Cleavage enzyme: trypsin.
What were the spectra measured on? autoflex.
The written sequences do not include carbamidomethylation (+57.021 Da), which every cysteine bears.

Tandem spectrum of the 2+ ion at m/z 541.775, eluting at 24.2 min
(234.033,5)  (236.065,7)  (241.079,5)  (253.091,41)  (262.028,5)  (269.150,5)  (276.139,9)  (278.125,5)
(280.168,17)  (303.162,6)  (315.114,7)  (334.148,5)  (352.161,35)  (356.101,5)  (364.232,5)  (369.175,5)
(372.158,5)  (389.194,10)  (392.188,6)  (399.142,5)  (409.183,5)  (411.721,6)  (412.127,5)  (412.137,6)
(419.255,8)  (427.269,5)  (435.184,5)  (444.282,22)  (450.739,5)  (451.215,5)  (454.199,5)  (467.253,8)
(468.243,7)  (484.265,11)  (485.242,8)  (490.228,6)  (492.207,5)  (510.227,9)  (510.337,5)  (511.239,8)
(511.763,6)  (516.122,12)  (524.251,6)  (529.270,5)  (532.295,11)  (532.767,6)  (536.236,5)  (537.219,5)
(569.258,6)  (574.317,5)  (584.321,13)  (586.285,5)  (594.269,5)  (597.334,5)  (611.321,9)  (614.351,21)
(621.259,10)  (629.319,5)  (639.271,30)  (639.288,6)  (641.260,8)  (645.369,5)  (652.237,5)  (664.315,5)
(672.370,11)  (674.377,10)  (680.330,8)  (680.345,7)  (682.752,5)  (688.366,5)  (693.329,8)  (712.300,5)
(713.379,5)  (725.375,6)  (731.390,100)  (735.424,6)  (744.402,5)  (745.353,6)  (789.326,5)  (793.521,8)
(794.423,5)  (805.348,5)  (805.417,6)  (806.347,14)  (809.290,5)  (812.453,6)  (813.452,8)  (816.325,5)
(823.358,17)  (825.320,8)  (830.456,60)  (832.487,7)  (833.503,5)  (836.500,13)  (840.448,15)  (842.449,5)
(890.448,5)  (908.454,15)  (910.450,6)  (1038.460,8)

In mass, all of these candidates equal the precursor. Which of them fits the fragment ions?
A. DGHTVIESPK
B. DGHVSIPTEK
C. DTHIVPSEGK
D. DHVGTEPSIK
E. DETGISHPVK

D - DHVGTEPSIK. Ion matches (b and y): 2 for A, 3 for B, 1 for C, 11 for D and 1 for E.

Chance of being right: 99%
Identified fragments: [(253.09, "b2"), (334.15, "b3-H2O"), (352.16, "b3"), (409.18, "b4"), (444.28, "y4"), (484.27, "y9^2"), (510.23, "b5"), (532.77, "p-H2O^2"), (621.26, "b6-H2O"), (639.27, "b6"), (674.38, "y6"), (713.38, "y7-H2O"), (731.39, "y7"), (805.35, "b8-H2O"), (812.45, "y8-H2O"), (823.36, "b8"), (830.46, "y8")]